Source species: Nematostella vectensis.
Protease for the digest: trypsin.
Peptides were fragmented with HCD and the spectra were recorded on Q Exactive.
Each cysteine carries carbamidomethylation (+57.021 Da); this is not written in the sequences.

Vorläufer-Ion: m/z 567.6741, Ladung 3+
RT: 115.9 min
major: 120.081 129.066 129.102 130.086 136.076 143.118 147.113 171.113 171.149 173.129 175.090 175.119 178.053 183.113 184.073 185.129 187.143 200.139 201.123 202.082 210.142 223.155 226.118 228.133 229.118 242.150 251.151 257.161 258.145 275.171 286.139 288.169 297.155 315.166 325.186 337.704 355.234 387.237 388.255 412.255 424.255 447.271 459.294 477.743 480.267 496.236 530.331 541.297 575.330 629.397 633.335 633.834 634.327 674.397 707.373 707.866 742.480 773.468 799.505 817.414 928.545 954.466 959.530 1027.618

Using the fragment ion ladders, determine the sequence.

The precursor m/z of 567.6741 at charge 3+ translates to a neutral mass of 1700.000 Da.

y ions, from the C-terminus, starting at water plus a proton (19.018):
y1 147.113: +128.095 = K
y2 275.171: +128.058 = Q
y3 388.255: +113.084 = L/I
y4 459.294: +71.039 = A
y5 530.331: +71.037 = A
y6 629.397: +99.066 = V
y7 742.480: +113.083 = L/I
y8 799.505: +57.025 = G
y9 928.545: +129.040 = E
y10 1027.618: +99.073 = V
Final y -> MH+: 673.39 = an unassigned stretch

The b ions, taken from the N-terminus, build up from a proton (1.007):
b2 251.151: +250.144 = tentatively H + L/I, order unknown
b4 447.271: +196.120 = tentatively P + V, order unknown
b5 575.330: +128.059 = Q
b6 674.397: +99.067 = V
b7 773.468: +99.071 = V
b? 959.530: +186.062 = tentatively W, or A + D, or E + G, order unknown

So far the sequence reads <gap 250.144><gap 196.120>QVVEGLVAALQK, with masses in place of the unread parts. L is written for L/I.

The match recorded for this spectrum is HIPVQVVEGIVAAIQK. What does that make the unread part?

The gap of 250.144 is HI, calculated 250.143.
The gap of 196.120 is PV, calculated 196.121.
Total: 1699.998 Da calculated, 1700.000 Da from the precursor.

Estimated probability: 99%
Annotated peaks:
mz,ion
129.102,y1-H2O
130.086,y1-NH3
143.118,int GI-CO
147.113,y1
171.113,int GI
185.129,int AI
200.139,int VQ-CO
201.123,int VE-CO
223.155,a2
228.133,int VQ
229.118,int VE
242.150,int IQ
251.151,b2
257.161,y2-H2O
258.145,y2-NH3
275.171,y2
286.139,int VEG
288.169,b5^2
325.186,int PVQ
337.704,b6^2
355.234,int IVAA
387.237,b7^2
388.255,y3
424.255,int PVQV
447.271,b4
459.294,y4
480.267,b9^2
530.331,y5
575.330,b5
629.397,y6
674.397,b6
742.480,y7
773.468,b7
799.505,y8
928.545,y9
959.530,b9
1027.618,y10